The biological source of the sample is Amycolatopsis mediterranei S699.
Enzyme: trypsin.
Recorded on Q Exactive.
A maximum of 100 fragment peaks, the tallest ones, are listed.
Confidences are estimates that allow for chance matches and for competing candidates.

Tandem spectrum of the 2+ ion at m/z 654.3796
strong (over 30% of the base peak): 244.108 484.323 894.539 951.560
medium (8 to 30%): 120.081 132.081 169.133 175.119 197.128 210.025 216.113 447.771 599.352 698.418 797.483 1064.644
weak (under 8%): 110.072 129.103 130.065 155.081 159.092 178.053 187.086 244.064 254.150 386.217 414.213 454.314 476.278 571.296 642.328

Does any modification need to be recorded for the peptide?
No.

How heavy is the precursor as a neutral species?
Result 1306.745 Da; calc: (m/z − 1.00728) × 2.

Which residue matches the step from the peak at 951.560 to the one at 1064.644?
A residue mass of 113.084, that of leucine or isoleucine (L/I), matches the observed gap of 113.084.

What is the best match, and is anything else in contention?
#1 GWLGPVVDPVLR (prob. 0.99)

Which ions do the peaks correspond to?
mz,ion
175.119,y1+
484.323,y4+
599.352,y5+
698.418,y6+
797.483,y7+
894.539,y8+
447.771,y8++
951.560,y9+
1064.644,y10+
244.108,b2+
414.213,b4+
216.113,a2+
386.217,a4+
155.081,GP internal
169.133,PV-CO internal
197.128,PV internal
254.150,GPV internal
159.092,immonium W

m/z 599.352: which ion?
The ion observed at m/z 599.352 is y5+. It represents the last 5 residues (DPVLR), charge 1+.

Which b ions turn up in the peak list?
b2 and b4.